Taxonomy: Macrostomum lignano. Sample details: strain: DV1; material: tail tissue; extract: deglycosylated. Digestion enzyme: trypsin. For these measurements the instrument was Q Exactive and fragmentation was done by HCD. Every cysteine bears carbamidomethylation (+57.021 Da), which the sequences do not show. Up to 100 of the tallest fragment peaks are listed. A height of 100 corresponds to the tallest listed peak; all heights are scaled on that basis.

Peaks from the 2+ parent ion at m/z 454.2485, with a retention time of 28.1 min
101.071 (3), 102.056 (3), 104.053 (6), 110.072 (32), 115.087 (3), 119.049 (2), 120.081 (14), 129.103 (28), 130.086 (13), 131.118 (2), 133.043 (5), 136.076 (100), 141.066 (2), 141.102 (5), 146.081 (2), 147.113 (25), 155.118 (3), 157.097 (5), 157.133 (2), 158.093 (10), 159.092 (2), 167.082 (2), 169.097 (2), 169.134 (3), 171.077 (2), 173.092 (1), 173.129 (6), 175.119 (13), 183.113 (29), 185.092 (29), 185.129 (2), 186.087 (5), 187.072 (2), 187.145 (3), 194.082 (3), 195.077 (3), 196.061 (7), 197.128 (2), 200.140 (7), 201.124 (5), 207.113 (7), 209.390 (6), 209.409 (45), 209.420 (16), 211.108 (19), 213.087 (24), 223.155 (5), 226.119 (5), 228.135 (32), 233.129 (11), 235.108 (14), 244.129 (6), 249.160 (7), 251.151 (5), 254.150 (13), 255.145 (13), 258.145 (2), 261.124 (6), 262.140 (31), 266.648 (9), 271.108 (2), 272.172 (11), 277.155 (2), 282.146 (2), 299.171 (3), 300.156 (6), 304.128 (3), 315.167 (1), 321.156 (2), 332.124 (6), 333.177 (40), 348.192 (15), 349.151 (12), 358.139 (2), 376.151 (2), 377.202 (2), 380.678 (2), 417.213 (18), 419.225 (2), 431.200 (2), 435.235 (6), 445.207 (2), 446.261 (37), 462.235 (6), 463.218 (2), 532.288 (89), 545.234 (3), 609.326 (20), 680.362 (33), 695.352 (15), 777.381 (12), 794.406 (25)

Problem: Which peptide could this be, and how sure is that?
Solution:
1. LNAYLADK [0.99]

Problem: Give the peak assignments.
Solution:
  147.113 y1
  262.140 y2
  333.177 y3
  446.261 y4
  609.326 y5
  680.362 y6
  794.406 y7
  228.135 b2
  299.171 b3
  462.235 b4
  129.103 y1-H2O
  130.086 y1-NH3
  244.129 y2-H2O
  315.167 y3-H2O
  777.381 y7-NH3
  211.108 b2-NH3
  282.146 b3-NH3
  445.207 b4-NH3
  200.140 a2
  300.156 int LAD
  348.192 int AYL
  349.151 int NAY
  463.218 int YLAD
  136.076 imm Y

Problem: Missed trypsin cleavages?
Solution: No site was missed.

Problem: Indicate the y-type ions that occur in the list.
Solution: y1, y2, y3, y4, y5, y6 and y7.